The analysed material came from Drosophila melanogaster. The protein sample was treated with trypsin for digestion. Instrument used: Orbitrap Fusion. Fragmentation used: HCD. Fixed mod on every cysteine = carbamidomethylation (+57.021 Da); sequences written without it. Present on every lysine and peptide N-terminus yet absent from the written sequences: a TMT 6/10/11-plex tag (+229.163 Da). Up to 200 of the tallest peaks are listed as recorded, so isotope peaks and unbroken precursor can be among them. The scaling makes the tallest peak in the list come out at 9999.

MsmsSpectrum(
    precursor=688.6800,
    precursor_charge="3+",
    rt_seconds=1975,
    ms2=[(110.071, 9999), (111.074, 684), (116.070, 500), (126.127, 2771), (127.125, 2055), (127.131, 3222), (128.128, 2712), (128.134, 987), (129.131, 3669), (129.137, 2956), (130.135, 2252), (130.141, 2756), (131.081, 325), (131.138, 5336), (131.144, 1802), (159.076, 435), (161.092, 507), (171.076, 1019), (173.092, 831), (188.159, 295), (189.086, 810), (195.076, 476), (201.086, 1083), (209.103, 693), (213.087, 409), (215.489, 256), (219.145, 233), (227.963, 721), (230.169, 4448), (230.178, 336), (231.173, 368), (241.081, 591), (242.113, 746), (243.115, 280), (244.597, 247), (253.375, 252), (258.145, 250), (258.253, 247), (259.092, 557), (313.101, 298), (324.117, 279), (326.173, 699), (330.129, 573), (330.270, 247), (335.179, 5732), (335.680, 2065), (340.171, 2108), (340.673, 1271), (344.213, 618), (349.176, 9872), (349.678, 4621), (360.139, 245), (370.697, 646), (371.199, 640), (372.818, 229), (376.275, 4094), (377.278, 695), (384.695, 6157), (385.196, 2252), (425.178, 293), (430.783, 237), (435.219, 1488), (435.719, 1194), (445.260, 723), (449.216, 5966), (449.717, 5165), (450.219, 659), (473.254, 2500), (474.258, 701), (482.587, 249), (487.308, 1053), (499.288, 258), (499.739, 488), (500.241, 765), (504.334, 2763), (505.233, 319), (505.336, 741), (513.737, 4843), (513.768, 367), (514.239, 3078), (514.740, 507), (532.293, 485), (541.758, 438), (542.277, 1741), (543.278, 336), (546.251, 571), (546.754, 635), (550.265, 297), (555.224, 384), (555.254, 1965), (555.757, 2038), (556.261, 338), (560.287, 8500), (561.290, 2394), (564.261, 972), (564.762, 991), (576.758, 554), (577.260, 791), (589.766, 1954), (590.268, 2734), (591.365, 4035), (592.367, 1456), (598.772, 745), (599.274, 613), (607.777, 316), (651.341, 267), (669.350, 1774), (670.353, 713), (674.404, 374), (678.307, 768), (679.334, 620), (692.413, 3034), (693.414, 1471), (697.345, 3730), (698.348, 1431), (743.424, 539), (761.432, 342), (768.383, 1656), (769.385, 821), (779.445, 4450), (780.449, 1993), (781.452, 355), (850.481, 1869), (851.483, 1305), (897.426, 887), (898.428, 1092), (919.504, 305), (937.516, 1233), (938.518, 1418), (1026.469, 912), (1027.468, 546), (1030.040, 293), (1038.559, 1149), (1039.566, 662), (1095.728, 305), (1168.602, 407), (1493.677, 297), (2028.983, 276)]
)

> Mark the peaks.
376.275 is y1 +K; 504.334 is y2 +Q; 591.365 is y3 +S; 692.413 is y4 +T; 779.445 is y5 +S; 850.481 is y6 +A; 937.516 is y7 +S; 1038.559 is y8 +T; 344.213 is b1 +N; 473.254 is b2 +E; 560.287 is b3 +S; 697.345 is b4 +H; 349.176 is b4²⁺; 768.383 is b5 +A; 384.695 is b5²⁺; 897.426 is b6 +E; 449.216 is b6²⁺; 1026.469 is b7 +E; 513.737 is b7²⁺; 564.261 is b8²⁺ +T; 607.777 is b9²⁺ +S; 487.308 is y2-NH3; 674.404 is y4-H2O; 761.432 is y5-H2O; 919.504 is y7-H2O; 542.277 is b3-H2O; 679.334 is b4-H2O; 340.171 is b4-H2O²⁺; 555.254 is b8-H2O²⁺; 598.772 is b9-H2O²⁺; 445.260 is a2; 532.293 is a3; 669.350 is a4; 131.081 is int(SA-CO); 159.076 is int(SA); 161.092 is int(TS-CO); 171.076 is int(TS-H2O); 173.092 is int(AE-CO); 189.086 is int(TS); 201.086 is int(AE); 209.103 is int(HA); 241.081 is int(EE-H2O); 259.092 is int(EE); 330.129 is int(AEE); 360.139 is int(EET); 425.178 is int(ESHA); 110.071 is immonium H; 230.169 is cleaved tag; 126.127 is tag reporter; 127.125 is tag reporter; 127.131 is tag reporter; 128.128 is tag reporter; 128.134 is tag reporter; 129.131 is tag reporter; 129.137 is tag reporter; 130.135 is tag reporter; 130.141 is tag reporter; 131.138 is tag reporter; 131.144 is tag reporter; 111.074 is immonium H 13C; 231.173 is cleaved tag 13C; 340.673 is b4-H2O²⁺ 13C; 349.678 is b4²⁺ 13C; 377.278 is y1 13C; 385.196 is b5²⁺ 13C; 449.717 is b6²⁺ 13C; 450.219 is b6²⁺ 13C2; 474.258 is b2 13C; 505.336 is y2 13C; 514.239 is b7²⁺ 13C; 514.740 is b7²⁺ 13C2; 543.278 is b3-H2O 13C; 555.757 is b8-H2O²⁺ 13C; 556.261 is b8-H2O²⁺ 13C2; 561.290 is b3 13C; 564.762 is b8²⁺ 13C; 592.367 is y3 13C; 599.274 is b9-H2O²⁺ 13C; 670.353 is a4 13C; 693.414 is y4 13C; 698.348 is b4 13C; 769.385 is b5 13C; 780.449 is y5 13C; 781.452 is y5 13C2; 851.483 is y6 13C; 938.518 is y7 13C; 1027.468 is b7 13C; 1039.566 is y8 13C

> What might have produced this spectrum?
NESHAEETSASTSQK
Confidence in the match: 0.99

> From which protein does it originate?
Uncharacterized protein, isoform H (Dmel\CG16952, A0A4D6K4K0), residues 759 to 773 (not unique: other genes encoding it, 1).

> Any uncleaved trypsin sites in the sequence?
Zero.